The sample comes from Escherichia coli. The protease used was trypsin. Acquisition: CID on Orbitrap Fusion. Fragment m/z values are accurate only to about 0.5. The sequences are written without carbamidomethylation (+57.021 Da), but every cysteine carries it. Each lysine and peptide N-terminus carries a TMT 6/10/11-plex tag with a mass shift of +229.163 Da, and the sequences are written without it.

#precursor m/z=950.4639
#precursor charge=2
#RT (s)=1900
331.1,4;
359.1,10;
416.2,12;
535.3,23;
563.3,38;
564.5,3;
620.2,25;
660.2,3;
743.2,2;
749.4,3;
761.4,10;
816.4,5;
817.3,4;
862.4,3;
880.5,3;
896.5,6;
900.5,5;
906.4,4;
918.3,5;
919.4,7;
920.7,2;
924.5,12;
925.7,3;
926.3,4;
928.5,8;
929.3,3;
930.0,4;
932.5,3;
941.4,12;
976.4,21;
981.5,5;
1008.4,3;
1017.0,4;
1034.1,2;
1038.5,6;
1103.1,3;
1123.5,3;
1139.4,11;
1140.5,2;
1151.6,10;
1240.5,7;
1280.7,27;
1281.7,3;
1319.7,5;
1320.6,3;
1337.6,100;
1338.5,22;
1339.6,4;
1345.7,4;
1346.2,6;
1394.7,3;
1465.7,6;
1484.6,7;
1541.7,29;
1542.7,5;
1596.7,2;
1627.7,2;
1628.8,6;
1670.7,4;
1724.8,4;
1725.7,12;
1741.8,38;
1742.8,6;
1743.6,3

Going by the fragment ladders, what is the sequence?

A precursor at m/z 950.4639 with charge 2+ means a neutral mass of 1898.913 Da.

y ions: C-terminus first, starting mass water plus a proton (19.018):
y(n) 620.2: +601.2 = a gap, left open
y(n) 749.4: +129.2 = E
y(n) 862.4: +113.0 = L/I
y(n) 919.4: +57.0 = G
y(n) 976.4: +57.0 = G
y(n) 1139.4: +163.0 = Y
y(n) 1240.5: +101.1 = T
y(n) 1337.6: +97.1 = P
y(n) 1484.6: +147.0 = F
y(n) 1541.7: +57.1 = G
MH+ exceeds the last y ion by 358.2, corresponding to E with the terminal +229.16

Starting from a proton (1.007), the b series reads from the N-terminus:
b1 359.1: +358.1 = E with the terminal +229.16
b2 416.2: +57.1 = G
b(n) 761.4: +345.2 = a gap, left open
b(n) 924.5: +163.1 = Y
b(n) 981.5: +57.0 = G
b(n) 1038.5: +57.0 = G
b(n) 1151.6: +113.1 = L/I
b(n) 1280.7: +129.1 = E
b(n) 1394.7: +114.0 = perhaps N, or G + G
b(n) 1465.7: +71.0 = A
b(n) 1596.7: +131.0 = M
b(n) 1725.7: +129.0 = E
Difference between MH+ less water and the last b ion: 156.2 = R

Together the steps give EGFPTYGGLE<114.0>AMER, with each open stretch written as its mass. L = Leu or Ile.

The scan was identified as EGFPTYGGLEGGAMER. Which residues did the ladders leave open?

The gap of 114.0 is GG, calculated 114.043.
The whole peptide comes to 1898.904 Da, against 1898.913 measured.

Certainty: 0.99
What each peak is:
331.1 a1+
359.1 b1+
416.2 b2+
535.3 a3+
563.3 y5+ or b3+
620.2 y6+
749.4 y7+
761.4 b5+
862.4 y8+
896.5 a6+
906.4 b6-H2O+
919.4 y9+
924.5 b6+
941.4 precursor-H2O++
976.4 y10+
981.5 b7+
1038.5 b8+
1123.5 a9+
1139.4 y11+
1140.5 y11+ iso1
1151.6 b9+
1240.5 y12+
1280.7 b10+
1281.7 b10+ iso1
1337.6 y13+
1338.5 y13+ iso1
1394.7 b12+
1465.7 b13+
1484.6 y14+
1541.7 y15+
1542.7 y15+ iso1
1596.7 b14+
1725.7 b15+